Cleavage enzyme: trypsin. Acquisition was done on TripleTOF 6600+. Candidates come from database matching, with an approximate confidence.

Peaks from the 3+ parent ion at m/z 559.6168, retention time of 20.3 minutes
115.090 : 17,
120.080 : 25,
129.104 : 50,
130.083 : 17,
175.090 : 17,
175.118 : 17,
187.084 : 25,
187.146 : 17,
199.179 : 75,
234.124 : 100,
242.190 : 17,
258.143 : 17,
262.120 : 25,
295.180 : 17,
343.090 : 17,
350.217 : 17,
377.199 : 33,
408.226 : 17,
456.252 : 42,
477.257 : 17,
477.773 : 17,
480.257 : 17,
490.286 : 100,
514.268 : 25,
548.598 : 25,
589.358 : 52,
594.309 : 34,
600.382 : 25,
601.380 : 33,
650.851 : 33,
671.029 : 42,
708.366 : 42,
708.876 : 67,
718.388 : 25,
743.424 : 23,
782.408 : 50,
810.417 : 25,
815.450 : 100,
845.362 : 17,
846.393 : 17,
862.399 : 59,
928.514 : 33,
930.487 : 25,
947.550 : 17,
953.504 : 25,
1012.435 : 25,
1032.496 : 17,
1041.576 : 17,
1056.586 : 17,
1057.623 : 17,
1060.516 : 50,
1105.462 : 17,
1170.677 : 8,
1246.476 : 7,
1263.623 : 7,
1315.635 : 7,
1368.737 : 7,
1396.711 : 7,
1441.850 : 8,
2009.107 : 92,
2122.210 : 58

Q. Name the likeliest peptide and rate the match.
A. NFDLKEDPEVLTEK [99%]

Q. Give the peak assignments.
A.
| m/z | ion |
|---|---|
| 120.080 | immonium F |
| 234.124 | a2 |
| 258.143 | y2-H2O |
| 262.120 | b2 |
| 295.180 | y5++ |
| 377.199 | y3 |
| 408.226 | y7++ |
| 490.286 | y4 |
| 589.358 | y5 |
| 594.309 | y10++ |
| 650.851 | y11++ |
| 708.366 | y12++ |
| 718.388 | y6 |
| 815.450 | y7 |
| 845.362 | b7-NH3 |
| 862.399 | b7 |
| 930.487 | y8 |

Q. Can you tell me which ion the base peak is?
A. m/z 234.124 = a2; the first 2 residues (NF), charge 1+, minus CO.

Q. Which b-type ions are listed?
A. b2 and b7.